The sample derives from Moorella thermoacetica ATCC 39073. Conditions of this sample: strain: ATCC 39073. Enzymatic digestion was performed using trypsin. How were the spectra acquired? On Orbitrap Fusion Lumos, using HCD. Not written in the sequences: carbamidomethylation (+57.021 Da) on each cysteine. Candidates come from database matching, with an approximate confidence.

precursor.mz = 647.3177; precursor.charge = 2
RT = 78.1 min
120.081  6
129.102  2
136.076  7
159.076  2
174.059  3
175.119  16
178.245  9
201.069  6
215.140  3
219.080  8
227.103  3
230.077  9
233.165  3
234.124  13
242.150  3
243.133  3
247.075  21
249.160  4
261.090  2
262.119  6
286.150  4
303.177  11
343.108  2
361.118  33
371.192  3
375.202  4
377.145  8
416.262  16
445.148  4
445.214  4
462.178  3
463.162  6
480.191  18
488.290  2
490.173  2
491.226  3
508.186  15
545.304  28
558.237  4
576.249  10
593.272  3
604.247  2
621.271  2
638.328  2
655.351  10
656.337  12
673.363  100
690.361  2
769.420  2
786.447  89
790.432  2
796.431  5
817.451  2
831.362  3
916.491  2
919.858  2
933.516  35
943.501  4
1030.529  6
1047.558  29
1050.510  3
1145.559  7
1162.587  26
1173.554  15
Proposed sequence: MDNFIQELQR
Est. probability: 0.99
Chemical formula: C55H88N16O18S
Theoretical neutral mass: 1292.6183 Da
Precursor mass error: +2.0 ppm
Explained intensity: 82%
Bond coverage: 9 of 9
Measured neutral mass: 1292.621 Da
Stretches of unproven order: none
Labelled peaks: 673.363 -> y5+; 786.447 -> y6+; 933.516 -> y7+; 361.118 -> b3+; 1047.558 -> y8+; 545.304 -> y4+; 1162.587 -> y9+; 247.075 -> b2+; 480.191 -> a4+; 416.262 -> y3+; 175.119 -> y1+; 508.186 -> b4+; 234.124 -> int. NF-CO; 656.337 -> y5-NH3+; 303.177 -> y2+; 655.351 -> y5-H2O+; 230.077 -> int. DN; 219.080 -> a2+; 377.145 -> int. DNF; 1145.559 -> y9-NH3+; 262.119 -> int. NF; 120.081 -> imm. F; 1030.529 -> y8-NH3+; 375.202 -> int. NFI; 286.150 -> y2-NH3+; 371.192 -> int. IQE; 593.272 -> a5+; 215.140 -> int. EL-CO; 243.133 -> int. EL; 242.150 -> int. IQ; 343.108 -> b3-H2O+; 621.271 -> b5+; 604.247 -> b5-NH3+; 769.420 -> y6-NH3+; 490.173 -> b4-H2O+; 916.491 -> y7-NH3+